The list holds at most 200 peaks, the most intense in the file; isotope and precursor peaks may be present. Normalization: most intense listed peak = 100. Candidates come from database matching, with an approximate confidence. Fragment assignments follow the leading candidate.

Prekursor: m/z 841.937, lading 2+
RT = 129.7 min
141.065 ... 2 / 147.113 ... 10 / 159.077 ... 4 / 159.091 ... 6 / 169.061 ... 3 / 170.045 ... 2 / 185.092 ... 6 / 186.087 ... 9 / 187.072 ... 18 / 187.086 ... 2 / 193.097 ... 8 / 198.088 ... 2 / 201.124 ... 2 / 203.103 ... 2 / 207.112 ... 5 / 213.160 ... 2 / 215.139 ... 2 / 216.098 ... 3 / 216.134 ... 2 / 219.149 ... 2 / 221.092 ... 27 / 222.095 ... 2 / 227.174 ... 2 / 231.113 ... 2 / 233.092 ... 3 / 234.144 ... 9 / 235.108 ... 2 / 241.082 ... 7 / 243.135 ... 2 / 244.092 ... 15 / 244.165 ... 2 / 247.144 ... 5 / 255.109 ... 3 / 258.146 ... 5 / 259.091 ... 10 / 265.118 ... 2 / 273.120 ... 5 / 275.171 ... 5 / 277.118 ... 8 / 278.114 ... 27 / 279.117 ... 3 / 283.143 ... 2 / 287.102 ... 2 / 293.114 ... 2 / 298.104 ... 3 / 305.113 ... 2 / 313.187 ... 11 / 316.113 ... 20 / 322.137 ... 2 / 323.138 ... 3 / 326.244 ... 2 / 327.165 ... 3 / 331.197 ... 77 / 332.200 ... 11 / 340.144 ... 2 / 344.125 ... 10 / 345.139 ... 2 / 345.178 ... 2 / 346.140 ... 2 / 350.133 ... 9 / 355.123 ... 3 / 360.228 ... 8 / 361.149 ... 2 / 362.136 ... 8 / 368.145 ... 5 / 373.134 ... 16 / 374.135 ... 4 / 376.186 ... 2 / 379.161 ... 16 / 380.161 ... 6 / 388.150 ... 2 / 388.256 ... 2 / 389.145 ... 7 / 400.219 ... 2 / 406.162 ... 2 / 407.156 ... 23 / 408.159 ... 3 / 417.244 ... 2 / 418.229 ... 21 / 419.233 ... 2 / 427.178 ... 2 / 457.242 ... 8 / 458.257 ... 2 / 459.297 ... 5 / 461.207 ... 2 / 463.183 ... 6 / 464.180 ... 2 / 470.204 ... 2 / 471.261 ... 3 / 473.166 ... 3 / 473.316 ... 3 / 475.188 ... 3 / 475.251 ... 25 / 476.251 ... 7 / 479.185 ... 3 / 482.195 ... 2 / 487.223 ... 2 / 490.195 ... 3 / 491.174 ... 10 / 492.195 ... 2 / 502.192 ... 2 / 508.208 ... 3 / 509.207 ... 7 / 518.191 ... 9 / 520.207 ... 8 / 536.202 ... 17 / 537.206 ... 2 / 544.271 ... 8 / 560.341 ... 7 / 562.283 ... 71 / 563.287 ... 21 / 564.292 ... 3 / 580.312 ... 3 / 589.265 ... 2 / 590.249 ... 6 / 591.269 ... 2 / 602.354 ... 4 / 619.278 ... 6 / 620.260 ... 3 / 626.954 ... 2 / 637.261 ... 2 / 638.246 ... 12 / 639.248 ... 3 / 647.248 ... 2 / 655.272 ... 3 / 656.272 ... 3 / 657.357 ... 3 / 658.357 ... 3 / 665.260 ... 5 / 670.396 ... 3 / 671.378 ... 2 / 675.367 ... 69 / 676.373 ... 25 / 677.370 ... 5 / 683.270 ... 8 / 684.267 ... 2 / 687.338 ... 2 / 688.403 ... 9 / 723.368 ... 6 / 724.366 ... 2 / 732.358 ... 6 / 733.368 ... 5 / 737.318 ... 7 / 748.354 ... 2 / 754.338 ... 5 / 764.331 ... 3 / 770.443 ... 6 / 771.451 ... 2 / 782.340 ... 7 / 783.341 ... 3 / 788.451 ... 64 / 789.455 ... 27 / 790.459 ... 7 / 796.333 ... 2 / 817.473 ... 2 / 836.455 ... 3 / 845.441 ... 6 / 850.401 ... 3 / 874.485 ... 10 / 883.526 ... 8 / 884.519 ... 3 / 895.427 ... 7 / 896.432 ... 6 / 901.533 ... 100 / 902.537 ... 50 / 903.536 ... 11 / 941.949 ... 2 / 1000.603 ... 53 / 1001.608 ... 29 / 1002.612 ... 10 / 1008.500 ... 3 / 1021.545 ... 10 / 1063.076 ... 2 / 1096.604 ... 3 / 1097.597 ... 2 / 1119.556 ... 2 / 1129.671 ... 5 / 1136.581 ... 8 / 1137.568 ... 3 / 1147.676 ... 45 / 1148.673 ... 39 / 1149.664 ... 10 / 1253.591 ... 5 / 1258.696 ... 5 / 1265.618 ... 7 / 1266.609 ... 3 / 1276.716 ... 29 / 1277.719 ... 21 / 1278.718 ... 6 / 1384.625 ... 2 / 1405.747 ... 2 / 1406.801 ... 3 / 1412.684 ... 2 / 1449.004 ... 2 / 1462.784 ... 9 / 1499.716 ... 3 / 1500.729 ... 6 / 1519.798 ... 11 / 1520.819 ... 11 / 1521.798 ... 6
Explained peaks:
* 147.113 = y1 +K
* 234.144 = y2 +S
* 331.197 = y3 +P
* 418.229 = y4 +S
* 475.251 = y5 +G
* 562.283 = y6 +S
* 675.367 = y7 +L
* 788.451 = y8 +L
* 901.533 = y9 +L
* 1000.603 = y10 +V
* 1147.676 = y11 +F
* 1276.716 = y12 +E
* 1405.747 = y13 +E
* 1462.784 = y14 +G
* 1519.798 = y15 +G
* 221.092 = b2 +YG
* 278.114 = b3 +G
* 407.156 = b4 +E
* 536.202 = b5 +E
* 683.270 = b6 +F
* 782.340 = b7 +V
* 895.427 = b8 +L
* 1008.500 = b9 +L
* 216.134 = y2-H2O
* 313.187 = y3-H2O
* 400.219 = y4-H2O
* 457.242 = y5-H2O
* 544.271 = y6-H2O
* 657.357 = y7-H2O
* 770.443 = y8-H2O
* 883.526 = y9-H2O
* 1129.671 = y11-H2O
* 1258.696 = y12-H2O
* 389.145 = b4-H2O
* 518.191 = b5-H2O
* 665.260 = b6-H2O
* 764.331 = b7-H2O
* 193.097 = a2
* 379.161 = a4
* 655.272 = a6
* 754.338 = a7
* 159.077 = int. GE-CO
* 169.061 = int. GE-H2O
* 185.092 = int. SP
* 187.072 = int. GE
* 201.124 = int. LS
* 213.160 = int. VL
* 219.149 = int. FV-CO
* 227.174 = int. LL
* 241.082 = int. EE-H2O
* 244.092 = int. GGE
* 247.144 = int. FV
* 258.146 = int. LSG
* 259.091 = int. EE
* 277.118 = int. EF
* 298.104 = int. GEE-H2O
* 316.113 = int. GEE
* 326.244 = int. VLL
* 345.178 = int. LSGS
* 360.228 = int. FVL
* 373.134 = int. GGEE
* 376.186 = int. EFV
* 388.150 = int. EEF-H2O
* 406.162 = int. EEF
* 463.183 = int. GEEF
* 222.095 = b2 13C
* 279.117 = b3 13C
* 332.200 = y3 13C
* 374.135 = int. GGEE 13C
* 380.161 = a4 13C
* 408.159 = b4 13C
* 419.233 = y4 13C
* 476.251 = y5 13C
* 537.206 = b5 13C
* 563.287 = y6 13C
* 564.292 = y6 13C2
* 676.373 = y7 13C
* 677.370 = y7 13C2
* 684.267 = b6 13C
* 771.451 = y8-H2O 13C
* 783.341 = b7 13C
* 789.455 = y8 13C
* 790.459 = y8 13C2
* 896.432 = b8 13C
* 902.537 = y9 13C
* 903.536 = y9 13C2
* 1001.608 = y10 13C
* 1002.612 = y10 13C2
* 1148.673 = y11 13C
* 1277.719 = y12 13C
* 1278.718 = y12 13C2
Best hit: YGGEEFVLLLSGSPSK, confident, 99%
Elemental formula: C77H119N17O25
Cleavages seen: 15 of 15
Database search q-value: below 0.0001
Order taken from the database: none
Likely interfering peptide: GQSFEDFWQTALQK/2 at m/z 842.90, with b2 186.087, b3 273.120, y2 275.171, y3 388.256, y5 560.341, y6 688.403, y8 1021.545, y10 1265.618, y11 1412.684, y12 1499.716

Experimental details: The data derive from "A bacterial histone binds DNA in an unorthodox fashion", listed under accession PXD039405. The digest was prepared with trypsin. Ions fragmented via HCD.